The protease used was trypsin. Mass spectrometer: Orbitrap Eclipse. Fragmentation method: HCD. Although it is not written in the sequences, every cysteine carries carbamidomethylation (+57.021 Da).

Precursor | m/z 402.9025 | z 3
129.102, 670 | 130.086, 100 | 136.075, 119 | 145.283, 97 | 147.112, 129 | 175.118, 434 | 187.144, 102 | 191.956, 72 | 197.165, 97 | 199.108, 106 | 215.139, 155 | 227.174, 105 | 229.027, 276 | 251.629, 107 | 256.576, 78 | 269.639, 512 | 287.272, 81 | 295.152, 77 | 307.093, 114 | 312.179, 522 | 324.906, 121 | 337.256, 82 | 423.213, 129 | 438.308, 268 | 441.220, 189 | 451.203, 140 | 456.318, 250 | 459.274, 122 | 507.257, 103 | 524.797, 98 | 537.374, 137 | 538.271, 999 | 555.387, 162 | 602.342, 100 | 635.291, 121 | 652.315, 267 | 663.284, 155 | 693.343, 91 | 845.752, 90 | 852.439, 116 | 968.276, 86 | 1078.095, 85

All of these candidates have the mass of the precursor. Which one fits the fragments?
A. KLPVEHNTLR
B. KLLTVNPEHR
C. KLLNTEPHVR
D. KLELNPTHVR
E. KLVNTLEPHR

Candidate B. Matched b and y ions stand at 2 for A, 9 for B, 2 for C, 1 for D and 4 for E.

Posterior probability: 99%
Annotation: y1 at 175.118 | internal-LT-CO at 187.144 | internal-LT at 215.139 | internal-LL at 227.174 | y4(2+) at 269.639 | y2-NH3 at 295.152 | y2 at 312.179 | b3-H2O at 337.256 | y3-H2O at 423.213 | b4-H2O at 438.308 | y3 at 441.220 | b4 at 456.318 | b5-H2O at 537.374 | y4 at 538.271 | b5 at 555.387 | y5-NH3 at 635.291 | y5 at 652.315 | y7 at 852.439